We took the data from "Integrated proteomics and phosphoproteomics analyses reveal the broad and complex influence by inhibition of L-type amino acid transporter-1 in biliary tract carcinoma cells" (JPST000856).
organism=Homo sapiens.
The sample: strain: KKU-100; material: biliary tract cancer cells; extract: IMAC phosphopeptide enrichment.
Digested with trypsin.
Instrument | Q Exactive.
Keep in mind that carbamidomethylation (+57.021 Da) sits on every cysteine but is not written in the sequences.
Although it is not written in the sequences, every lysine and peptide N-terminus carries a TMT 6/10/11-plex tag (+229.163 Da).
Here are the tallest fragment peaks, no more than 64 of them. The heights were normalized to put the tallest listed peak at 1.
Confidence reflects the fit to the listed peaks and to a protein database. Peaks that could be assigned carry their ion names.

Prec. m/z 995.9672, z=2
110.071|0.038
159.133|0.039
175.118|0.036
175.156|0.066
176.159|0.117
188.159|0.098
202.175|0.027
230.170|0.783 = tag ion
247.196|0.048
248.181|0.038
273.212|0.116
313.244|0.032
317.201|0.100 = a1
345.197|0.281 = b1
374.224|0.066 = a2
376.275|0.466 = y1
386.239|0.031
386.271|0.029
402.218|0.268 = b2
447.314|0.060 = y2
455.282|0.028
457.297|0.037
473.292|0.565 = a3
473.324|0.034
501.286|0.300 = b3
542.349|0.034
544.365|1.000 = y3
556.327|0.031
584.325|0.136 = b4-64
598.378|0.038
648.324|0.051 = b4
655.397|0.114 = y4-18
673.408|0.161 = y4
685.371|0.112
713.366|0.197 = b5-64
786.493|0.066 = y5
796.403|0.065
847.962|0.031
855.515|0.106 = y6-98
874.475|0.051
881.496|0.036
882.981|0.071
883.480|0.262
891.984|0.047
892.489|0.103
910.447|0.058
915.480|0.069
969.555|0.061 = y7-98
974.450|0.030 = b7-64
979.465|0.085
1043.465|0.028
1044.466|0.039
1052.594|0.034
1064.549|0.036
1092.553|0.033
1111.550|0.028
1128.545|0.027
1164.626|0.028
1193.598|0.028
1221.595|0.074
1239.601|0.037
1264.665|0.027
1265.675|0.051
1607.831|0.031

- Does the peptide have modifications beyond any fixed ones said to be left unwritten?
  Yes, specifically oxidation on M4, oxidation on M6 and phosphorylation on S8.

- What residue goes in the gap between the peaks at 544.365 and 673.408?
  The interval measures 129.043 and matches glutamate (E), residue mass 129.043.

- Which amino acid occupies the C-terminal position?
  Lysine, i.e. K.

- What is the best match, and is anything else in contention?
  DGVM[+15.9949]EM[+15.9949]NS[+79.9663]IEPAK
Est. probability: 99%

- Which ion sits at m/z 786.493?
  m/z 786.493 = y5; the last 5 residues (IEPAK), charge 1+.

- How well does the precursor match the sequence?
  The calculated m/z is 995.9670, so the error is +0.2 ppm.

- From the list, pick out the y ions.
  y1, y2, y3, y4 and y5.